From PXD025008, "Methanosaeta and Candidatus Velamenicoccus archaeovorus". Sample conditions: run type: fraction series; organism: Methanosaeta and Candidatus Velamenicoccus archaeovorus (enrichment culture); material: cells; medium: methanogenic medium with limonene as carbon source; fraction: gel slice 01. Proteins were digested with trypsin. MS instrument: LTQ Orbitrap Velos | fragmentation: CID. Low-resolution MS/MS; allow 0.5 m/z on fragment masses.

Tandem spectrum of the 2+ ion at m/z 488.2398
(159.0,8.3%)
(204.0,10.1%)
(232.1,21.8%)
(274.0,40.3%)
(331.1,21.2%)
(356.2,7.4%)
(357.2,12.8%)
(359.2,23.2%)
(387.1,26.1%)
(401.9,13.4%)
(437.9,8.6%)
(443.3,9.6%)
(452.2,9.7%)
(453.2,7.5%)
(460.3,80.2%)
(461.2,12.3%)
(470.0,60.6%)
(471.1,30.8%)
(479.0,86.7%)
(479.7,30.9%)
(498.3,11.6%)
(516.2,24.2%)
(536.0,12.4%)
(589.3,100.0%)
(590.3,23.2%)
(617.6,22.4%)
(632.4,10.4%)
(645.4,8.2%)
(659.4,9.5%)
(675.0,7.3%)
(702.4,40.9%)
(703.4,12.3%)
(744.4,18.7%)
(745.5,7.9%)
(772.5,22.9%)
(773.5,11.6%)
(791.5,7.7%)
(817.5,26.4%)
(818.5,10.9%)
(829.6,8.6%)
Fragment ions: [(589.3, "y5"), (479.0, "parent-H2O++"), (460.3, "y4"), (702.4, "y6"), (274.0, "b3"), (817.5, "y7"), (387.1, "b4"), (516.2, "b5"), (590.3, "y5 M+1"), (232.1, "y2"), (331.1, "y3"), (744.4, "b7"), (461.2, "y4 M+1"), (703.4, "y6 M+1"), (498.3, "b5-H2O"), (818.5, "y7 M+1"), (443.3, "y4-NH3"), (437.9, "y8++"), (159.0, "b2"), (645.4, "b6"), (745.5, "b7 M+1")]
Rank 1: TGDLEEVGR
Est. probability: 99%
Alternatives: nothing close
Chemical formula: C39H66N12O17; Precursor error: -1.9 ppm; Matched intensity: 65%; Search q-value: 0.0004; Order not shown by the fragments: G8-R9